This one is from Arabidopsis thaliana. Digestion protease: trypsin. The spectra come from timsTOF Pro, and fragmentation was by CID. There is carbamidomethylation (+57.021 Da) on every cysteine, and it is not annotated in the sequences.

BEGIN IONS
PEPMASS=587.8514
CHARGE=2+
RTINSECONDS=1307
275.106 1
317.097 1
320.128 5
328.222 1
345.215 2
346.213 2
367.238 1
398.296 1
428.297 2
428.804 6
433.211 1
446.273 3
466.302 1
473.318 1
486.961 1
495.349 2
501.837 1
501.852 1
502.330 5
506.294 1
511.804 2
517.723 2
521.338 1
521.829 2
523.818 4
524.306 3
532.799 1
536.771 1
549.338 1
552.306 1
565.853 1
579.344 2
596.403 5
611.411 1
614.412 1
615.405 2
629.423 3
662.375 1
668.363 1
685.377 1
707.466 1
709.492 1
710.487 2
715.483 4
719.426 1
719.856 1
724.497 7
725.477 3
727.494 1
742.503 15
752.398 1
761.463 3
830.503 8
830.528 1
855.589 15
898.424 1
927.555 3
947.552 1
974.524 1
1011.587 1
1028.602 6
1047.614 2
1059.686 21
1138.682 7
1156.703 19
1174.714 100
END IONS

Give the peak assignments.
345.215 y3 +PTK; 473.318 y4 +K; 629.423 y5 +R; 742.503 y6 +I; 855.589 y7 +I; 428.297 y7++; 501.837 y8++ +F; 1059.686 y9 +G; 320.128 b3 +DGF; 433.211 b4 +I; 830.503 b7 +IRK; 927.555 b8 +P; 1028.602 b9 +T; 611.411 y5-H2O; 724.497 y6-H2O; 725.477 y6-NH3; 521.338 y9-H2O++; 521.829 y9-NH3++; 685.377 b6-NH3; 1011.587 b9-NH3; 506.294 b9-NH3++; 579.344 prec-NH3++; 1174.714 prec; 398.296 int. IRK; 495.349 int. IRKP

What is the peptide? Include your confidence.
DGFIIRKPTK
Estimated confidence: near certain
Alternatives: none

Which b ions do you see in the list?
b3, b4, b7, b8 and b9.